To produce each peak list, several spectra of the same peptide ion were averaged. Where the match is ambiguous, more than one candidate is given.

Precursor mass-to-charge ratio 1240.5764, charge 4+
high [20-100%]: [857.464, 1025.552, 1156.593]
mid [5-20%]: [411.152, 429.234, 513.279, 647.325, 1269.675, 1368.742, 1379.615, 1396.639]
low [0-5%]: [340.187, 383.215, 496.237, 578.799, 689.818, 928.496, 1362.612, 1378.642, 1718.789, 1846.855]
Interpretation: Q(pyro)SPDINQGVDRADPLEQGAGDQGLM(ox)FGYATN(deam)ETDVLMPAPITYAHR
P(correct): 0.90
Not ruled out: nothing close
Modified residues: cyclisation to pyroglutamate on Q1, oxidation on M25 and deamidation on N31
Theoretical neutral mass: 4958.2763 Da
Source protein: S-adenosylmethionine synthase (metK, P0A817)
Position in protein: 99-144
Organism: Escherichia coli
Stretches of unproven order: Q1-D4, I5-D13, P14-E16, G18-D34, P40-I41, T42-Y43, A44-R46
Peak identities: 340.187 is internal PLE, 383.215 is y3, 411.152 is b4, 429.234 is y7 2+, 513.279 is y9 2+, 578.799 is y10 2+, 647.325 is y5, 857.464 is y7, 928.496 is y8, 1025.552 is y9, 1156.593 is y10, 1269.675 is y11, 1368.742 is y12, 1379.615 is b13, 1718.789 is b16, 1846.855 is b17

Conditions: The sample derives from Escherichia coli. Fragmented using HCD.